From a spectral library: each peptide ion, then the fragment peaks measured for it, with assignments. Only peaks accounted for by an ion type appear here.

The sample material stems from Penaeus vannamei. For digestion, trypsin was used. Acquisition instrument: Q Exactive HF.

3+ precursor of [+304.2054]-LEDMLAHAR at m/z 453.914
(102.055) 0.16 [immonium E]
(104.053) 0.53 [immonium M]
(110.071) 0.26 [immonium H]
(175.119) 0.32 [y1]
(192.111) 0.18 [y3^2+]
(227.629) 0.12 [y4^2+]
(246.156) 0.20 [y2]
(284.169) 0.07 [y5^2+]
(366.190) 0.10 [y3-17]
(383.215) 0.41 [y3]
(390.295) 0.09 [a1]
(418.290) 0.56 [b1]
(437.227) 0.07 [y4-17]
(547.333) 0.16 [b2]
(567.336) 0.43 [y5]
(662.359) 1.00 [b3]
(698.377) 0.12 [y6]
(793.399) 0.26 [b4]
(813.404) 0.12 [y7]
Match confidence: 0.99

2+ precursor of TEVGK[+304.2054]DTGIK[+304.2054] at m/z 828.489
(203.102) 0.08 [a2]
(231.097) 0.25 [b2]
(451.312) 1.00 [y1]
(564.397) 0.14 [y2]
(621.413) 0.29 [y3]
(663.906) 0.18 [y7^2+]
(704.418) 0.09 [int. VGK[+304.2054]D]
(713.439) 0.17 [y8^2+]
(722.468) 0.51 [y4]
(819.485) 0.14 [b5]
(837.491) 0.44 [y5]
(934.505) 0.23 [b6]
(1035.564) 0.07 [b7]
(1092.568) 0.09 [b8]
(1205.660) 0.17 [b9]
Match confidence: 0.99

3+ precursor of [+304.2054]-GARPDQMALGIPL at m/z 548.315
(229.154) 0.91 [y2]
(433.264) 1.00 [b2]
(465.257) 0.10 [b6^2+]
(530.778) 0.18 [b7^2+]
(566.296) 0.37 [b8^2+]
(622.836) 0.13 [b9^2+]
(651.348) 0.32 [b10^2+]
(1301.677) 0.08 [b10]
Match confidence: 0.99